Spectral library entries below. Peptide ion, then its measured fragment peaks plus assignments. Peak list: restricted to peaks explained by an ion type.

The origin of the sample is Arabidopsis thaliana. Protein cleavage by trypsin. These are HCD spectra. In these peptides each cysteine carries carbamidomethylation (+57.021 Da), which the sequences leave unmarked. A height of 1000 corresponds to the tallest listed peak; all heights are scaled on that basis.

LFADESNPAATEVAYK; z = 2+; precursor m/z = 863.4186
147.1123|171 y1
187.0709|121 int. AD
219.1115|80 int. FA
233.1646|620 a2
240.1338|105 int. PAA
245.0767|148 int. DE
261.1594|404 b2
310.1775|123 y2
316.1137|91 int. ADE
332.1940|151 b3
381.2143|210 y3
447.2228|123 b4
470.2242|152 int. PAATE
480.2802|218 y4
569.2916|112 int. PAATEV
609.3214|84 y5
710.3730|202 y6
781.4059|206 y7
852.4475|134 y8
949.4979|1000 y9
1063.5367|125 y10
1150.5706|244 y11
1279.6067|158 y12
1394.6586|134 y13
1465.6841|145 y14
Conf.: 99%

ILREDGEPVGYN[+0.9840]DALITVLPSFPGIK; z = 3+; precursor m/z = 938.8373
169.1353|40 int. PV-CO
193.0968|52 int. GY-CO
197.1282|77 int. PV
215.1396|62 int. IT
221.0921|54 int. GY
227.1752|44 b2
302.0968|61 int. EDG
414.2715|618 y4
455.7387|75 b8 2+
512.3226|52 b4
561.3381|127 y5
627.3497|124 b5
647.2679|73 int. PVGYN[+0.9840]D
745.4240|1000 y7
765.8618|122 b14 2+
813.4097|595 b7
858.5071|368 y8
957.5720|162 y9
1009.5294|360 b9
1058.6218|496 y10
1066.5482|219 b10
1171.7092|272 y11
1201.6202|101 a11
1229.6136|239 b11
1344.6461|126 b12
1459.6649|157 b13
1530.6978|161 b14
Conf.: 99%

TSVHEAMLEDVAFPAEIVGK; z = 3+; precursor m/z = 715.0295
169.0970|88 int. PA
187.1080|132 y2-NH3
204.1334|129 y2
227.0654|82 int. ED-H2O
243.1331|46 int. LE
245.0770|99 int. ED
286.1395|38 int. DVA
298.1400|491 int. PAE
303.2030|206 y3
314.1700|56 int. AEI
357.2139|245 y7 2+
358.1607|102 int. LED
397.2188|50 a4
411.2240|342 int. PAEI
416.2880|157 y4
425.2144|96 b4
435.2122|62 b8 2+
445.2093|73 int. EAML
510.2946|156 int. PAEIV
545.3278|107 y5
554.2574|237 b5
557.2474|170 b10 2+
607.2888|64 b6-H2O
616.3674|126 y6
625.2956|449 b6
713.4208|911 y7
738.3271|89 b7-H2O
756.3342|611 b7
841.4289|63 a8
860.4859|334 y8
869.4213|359 b8
931.5237|286 y9
998.4548|126 b9
1095.4894|66 b10-H2O
1113.4871|1000 b10
1212.5646|105 b11
1283.5933|78 b12
1284.6010|82 b12 13C
Conf.: 99%

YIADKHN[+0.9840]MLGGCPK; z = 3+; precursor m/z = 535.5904
136.0754|1000 imm Y
147.1125|106 y1
226.1551|69 y2-H2O
244.1291|53 int. DK
244.1654|266 y2
249.1597|395 a2
253.0936|67 int. HN[+0.9840]
277.1559|47 b2
348.1884|124 b3
507.7298|166 y9 2+
518.2404|169 y5
571.7769|71 y10 2+
631.3224|121 y6
664.8093|97 y12 2+
762.3638|115 y7
877.3904|210 y8
1014.4494|185 y9
Conf.: 99%